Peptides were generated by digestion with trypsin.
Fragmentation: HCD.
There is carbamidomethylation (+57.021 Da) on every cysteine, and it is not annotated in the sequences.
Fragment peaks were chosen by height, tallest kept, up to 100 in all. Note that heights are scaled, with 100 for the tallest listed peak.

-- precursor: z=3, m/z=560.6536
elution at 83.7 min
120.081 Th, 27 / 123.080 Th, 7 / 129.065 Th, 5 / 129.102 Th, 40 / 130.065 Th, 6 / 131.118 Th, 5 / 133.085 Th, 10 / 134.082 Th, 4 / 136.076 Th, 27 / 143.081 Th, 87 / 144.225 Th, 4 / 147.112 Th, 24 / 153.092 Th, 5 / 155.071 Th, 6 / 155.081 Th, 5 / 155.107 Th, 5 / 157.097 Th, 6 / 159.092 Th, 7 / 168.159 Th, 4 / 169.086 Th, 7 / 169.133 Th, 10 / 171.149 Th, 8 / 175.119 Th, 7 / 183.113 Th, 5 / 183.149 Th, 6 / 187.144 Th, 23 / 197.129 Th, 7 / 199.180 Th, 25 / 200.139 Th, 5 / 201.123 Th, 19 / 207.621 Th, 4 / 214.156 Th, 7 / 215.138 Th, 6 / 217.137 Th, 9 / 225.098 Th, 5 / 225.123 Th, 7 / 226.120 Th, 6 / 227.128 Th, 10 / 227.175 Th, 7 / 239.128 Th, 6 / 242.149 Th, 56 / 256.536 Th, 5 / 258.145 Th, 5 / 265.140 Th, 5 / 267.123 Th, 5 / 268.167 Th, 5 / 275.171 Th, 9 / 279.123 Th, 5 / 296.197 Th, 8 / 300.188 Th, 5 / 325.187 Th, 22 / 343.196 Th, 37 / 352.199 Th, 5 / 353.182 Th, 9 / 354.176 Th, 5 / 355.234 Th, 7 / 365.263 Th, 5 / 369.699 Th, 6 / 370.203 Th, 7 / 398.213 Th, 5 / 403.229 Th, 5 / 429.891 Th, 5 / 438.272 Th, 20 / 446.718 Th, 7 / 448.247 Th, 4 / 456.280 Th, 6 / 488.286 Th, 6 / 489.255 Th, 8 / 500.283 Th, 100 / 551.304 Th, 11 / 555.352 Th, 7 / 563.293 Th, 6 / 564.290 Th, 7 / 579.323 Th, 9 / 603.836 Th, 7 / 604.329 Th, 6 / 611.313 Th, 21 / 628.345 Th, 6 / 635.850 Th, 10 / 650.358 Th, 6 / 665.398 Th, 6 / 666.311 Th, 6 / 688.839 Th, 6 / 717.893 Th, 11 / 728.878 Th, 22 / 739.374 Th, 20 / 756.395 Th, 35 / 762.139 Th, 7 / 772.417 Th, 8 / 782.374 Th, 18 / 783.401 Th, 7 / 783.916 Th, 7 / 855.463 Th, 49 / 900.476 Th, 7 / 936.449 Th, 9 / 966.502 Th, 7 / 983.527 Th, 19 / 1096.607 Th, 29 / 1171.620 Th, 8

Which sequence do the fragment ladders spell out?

The neutral mass calculated from the precursor m/z 560.6536 and charge 3+ is 1678.939 Da.

Series: y; read from: C-terminus; start: water plus a proton (19.018):
y1 147.112: +128.094 = K
y2 275.171: +128.059 = Q
y3 403.229: +128.058 = Q
y4 500.283: +97.054 = P
y5 628.345: +128.062 = Q
y6 756.395: +128.050 = Q
y7 855.463: +99.068 = V
y8 983.527: +128.064 = Q
y9 1096.607: +113.080 = L/I
Remaining mass between the last y ion and MH+: 583.34 = a gap, not read here

b fragments, read from the N-terminus, starting with one proton (1.007):
b ion 143.081: +142.074 = a mass that would fit A + A
b ion 242.149: +99.068 = V
b ion 343.196: +101.047 = T
b ion 456.280: +113.084 = L/I

Given the precursor mass, the b ion at 456.280 and the y ion at 1096.607 break bonds that are 128.07 apart: Q

Result: [gap 142.074]VTLQLQVQQPQQK, incomplete where a mass is shown. Any L could be I.

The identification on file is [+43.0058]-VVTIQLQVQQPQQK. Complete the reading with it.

- [+43.0058]-V: calculated 142.074, observed 142.074
Its calculated mass is 1678.937 Da, and the precursor gives 1678.939.

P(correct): 99%
Identified fragments: 147.112 y_1 +K | 275.171 y_2 +Q | 403.229 y_3 +Q | 500.283 y_4 +P | 628.345 y_5 +Q | 756.395 y_6 +Q | 855.463 y_7 +V | 983.527 y_8 +Q | 1096.607 y_9 +L | 143.081 b_1 +[+43.0058]-V | 242.149 b_2 +V | 343.196 b_3 +T | 456.280 b_4 +I | 129.102 y_1-H2O | 258.145 y_2-NH3 | 611.313 y_5-NH3 | 739.374 y_6-NH3 | 966.502 y_8-NH3 | 604.329 y_10-NH3++ | 325.187 b_3-H2O | 438.272 b_4-H2O | 214.156 a_2 | 183.113 VT-H2O internal | 187.144 TI-CO internal | 197.129 TI-H2O internal | 201.123 VT internal | 215.138 TI internal | 226.120 QP internal | 354.176 QQP internal | 355.234 IQL internal